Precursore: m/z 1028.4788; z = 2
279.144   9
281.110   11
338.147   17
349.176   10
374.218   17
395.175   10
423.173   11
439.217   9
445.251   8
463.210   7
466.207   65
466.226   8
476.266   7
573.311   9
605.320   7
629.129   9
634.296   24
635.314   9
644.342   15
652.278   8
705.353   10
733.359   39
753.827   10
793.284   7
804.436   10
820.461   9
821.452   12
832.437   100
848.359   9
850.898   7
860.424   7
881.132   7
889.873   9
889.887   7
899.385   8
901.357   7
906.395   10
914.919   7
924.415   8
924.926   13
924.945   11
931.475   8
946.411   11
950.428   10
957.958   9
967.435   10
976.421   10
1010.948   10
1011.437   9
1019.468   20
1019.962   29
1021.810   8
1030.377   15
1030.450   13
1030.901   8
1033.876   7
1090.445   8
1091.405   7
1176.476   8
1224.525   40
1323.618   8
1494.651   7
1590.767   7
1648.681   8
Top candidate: AHEQPAVVPC[+57.0215]C[+57.0215]TTDETLK (99%)
Modifications: carbamidomethylation on C10 and carbamidomethylation on C11
Molecular formula: C85H138N24O31S2
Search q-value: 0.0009
Observed mass: 2054.943 Da
Order not fixed by the main ion series: A1-H2, P5-A6, P9-C10, C11-T13, D14-E15, T16-K18
Annotation: y5 at 605.320; y8 at 967.435; y10 at 1224.525; y11 at 1323.618; y14 at 1590.767; y16^2 at 924.415; b3 at 338.147; b4 at 466.207; b6 at 634.296; b7 at 733.359; b8 at 832.437; b15^2 at 848.359; y8-17 at 950.428; y15-18^2 at 850.898; b16-18^2 at 889.873; b17-18^2 at 946.411; a8 at 804.436; precursor-18^2 at 1019.468; precursor-17^2 at 1019.962

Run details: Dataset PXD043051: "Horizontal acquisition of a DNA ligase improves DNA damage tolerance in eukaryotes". Sample species: Adineta vaga. Conditions of this sample: material: whole animal soluble protein extract. Enzymatic digestion was performed using trypsin. The peptides were measured on timsTOF Pro.